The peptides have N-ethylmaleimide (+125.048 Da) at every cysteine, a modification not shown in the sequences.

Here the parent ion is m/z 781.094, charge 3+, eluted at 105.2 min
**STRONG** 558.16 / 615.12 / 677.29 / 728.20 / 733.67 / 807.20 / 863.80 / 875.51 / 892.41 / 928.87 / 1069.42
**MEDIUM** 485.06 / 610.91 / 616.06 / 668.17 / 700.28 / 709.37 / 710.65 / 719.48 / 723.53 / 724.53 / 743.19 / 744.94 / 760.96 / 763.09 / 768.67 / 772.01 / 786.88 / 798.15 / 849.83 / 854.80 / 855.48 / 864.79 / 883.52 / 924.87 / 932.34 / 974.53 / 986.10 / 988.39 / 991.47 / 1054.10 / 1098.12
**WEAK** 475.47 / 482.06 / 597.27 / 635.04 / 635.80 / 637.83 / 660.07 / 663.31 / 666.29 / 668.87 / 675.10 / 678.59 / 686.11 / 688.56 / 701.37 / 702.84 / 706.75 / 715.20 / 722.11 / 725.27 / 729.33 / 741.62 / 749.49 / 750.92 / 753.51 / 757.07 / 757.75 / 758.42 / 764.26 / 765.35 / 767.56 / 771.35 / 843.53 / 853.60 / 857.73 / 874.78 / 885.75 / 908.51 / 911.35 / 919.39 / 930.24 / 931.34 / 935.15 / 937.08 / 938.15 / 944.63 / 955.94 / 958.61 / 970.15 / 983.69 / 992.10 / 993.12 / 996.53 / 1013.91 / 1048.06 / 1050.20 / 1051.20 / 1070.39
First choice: AGIQDPNRPLGSFLFLGPTGVGK
Confidence in the match: 0.99
Modified residues: none
Molecular formula: C107H169N29O30
Intensity explained: 55%
Residues the ladder does not order: A1-D5, P6-F13, P18-V21, G22-K23
Annotated peaks: {"b(5)": 485.06, "y(6)": 558.16, "y(7)": 615.12, "y(7) isotope": 616.06, "a(7) or b(13)-H2O++": 668.17, "b(13)++": 677.29, "y(8)": 728.20, "y(8) isotope": 729.33, "b(14)++": 733.67, "b(15)++": 807.20, "b(16)-H2O++": 854.80, "b(16)++": 863.80, "y(9)": 875.51, "b(17)-H2O++": 883.52, "b(17)++": 892.41, "y(18)++": 928.87, "y(10)": 988.39, "b(21)++": 1069.42, "b(22)++ or y(21)-H2O++": 1098.12}

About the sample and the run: Protein digestion was performed with trypsin. Tandem mass spectra were obtained on Orbitrap Fusion Lumos by means of CID fragmentation. Fragments were measured at unit resolution, so match them within 0.5 m/z.